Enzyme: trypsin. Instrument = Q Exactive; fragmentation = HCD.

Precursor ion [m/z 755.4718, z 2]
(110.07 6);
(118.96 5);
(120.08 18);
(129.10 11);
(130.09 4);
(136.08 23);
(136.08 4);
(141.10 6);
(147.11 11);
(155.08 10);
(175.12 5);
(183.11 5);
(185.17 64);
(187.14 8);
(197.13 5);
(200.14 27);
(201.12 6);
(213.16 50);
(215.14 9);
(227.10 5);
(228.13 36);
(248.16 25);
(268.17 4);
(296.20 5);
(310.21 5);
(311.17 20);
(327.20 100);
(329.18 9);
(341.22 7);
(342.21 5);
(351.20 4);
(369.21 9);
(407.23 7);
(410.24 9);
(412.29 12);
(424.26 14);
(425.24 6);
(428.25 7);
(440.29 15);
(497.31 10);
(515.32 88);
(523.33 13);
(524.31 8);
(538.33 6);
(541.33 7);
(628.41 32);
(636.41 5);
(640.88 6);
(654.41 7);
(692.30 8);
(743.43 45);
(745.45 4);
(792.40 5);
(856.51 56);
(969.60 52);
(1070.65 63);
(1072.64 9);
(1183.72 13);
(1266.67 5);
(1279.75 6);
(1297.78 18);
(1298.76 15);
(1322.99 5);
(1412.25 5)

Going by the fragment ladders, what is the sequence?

The neutral mass is 1508.929 Da for the 2+ precursor at m/z 755.4718.

Here is the y series, read from the C-terminus and starting from water plus a proton (19.018):
y1 147.11: +128.09 = K
y2 248.16: +101.05 = T
y? 515.32: +267.16 = an unassigned stretch
y? 628.41: +113.09 = L/I
y? 743.43: +115.02 = D
y? 856.51: +113.08 = L/I
y? 969.60: +113.09 = L/I
y? 1070.65: +101.05 = T
y? 1183.72: +113.07 = L/I
y? 1297.78: +114.06 = N
From the last y ion to the whole peptide (MH+): 212.16 = possibly L/I + V

b ladder (N-terminus first), start = proton (1.007):
b2 213.16: +212.15 = possibly L/I + V
b3 327.20: +114.04 = N
b4 440.29: +113.09 = L/I
b5 541.33: +101.04 = T

That gives (212.15 Da)NLTLLDL(267.16 Da)TK; these steps do not settle the rest. Read L as L or I.

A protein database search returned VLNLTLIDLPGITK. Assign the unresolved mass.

VL weighs 212.152, for the gap of 212.15.
PGI weighs 267.158, for the gap of 267.16.
Peptide mass: 1508.918 Da (calculated).

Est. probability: 0.99
Annotated peaks: b3 (327.20) | y5 (515.32) | a2 (185.17) | y10 (1070.65) | y8 (856.51) | y9 (969.60) | b2 (213.16) | y7 (743.43) | int(LN) (228.13) | y6 (628.41) | int(LN-28) (200.14) | y2 (248.16) | int(NLT-18) (311.17) | y12 (1297.78) | b4 (440.29) | y11 (1183.72) | b5-18 (523.33) | a4 (412.29) | y1 (147.11) | y1-18 (129.10) | int(PG) (155.08) | y5-18 (497.31) | int(PGIT) (369.21) | int(NLT) (329.18) | int(LT) (215.14) | int(LT-28) (187.14) | b5-17 (524.31) | b5 (541.33) | int(LNL) (341.22) | y12-17^2 (640.88) | int(LT-18) (197.13) | b6-18 (636.41) | int(LID) (342.21) | y1-17 (130.09) | int(LPG) (268.17)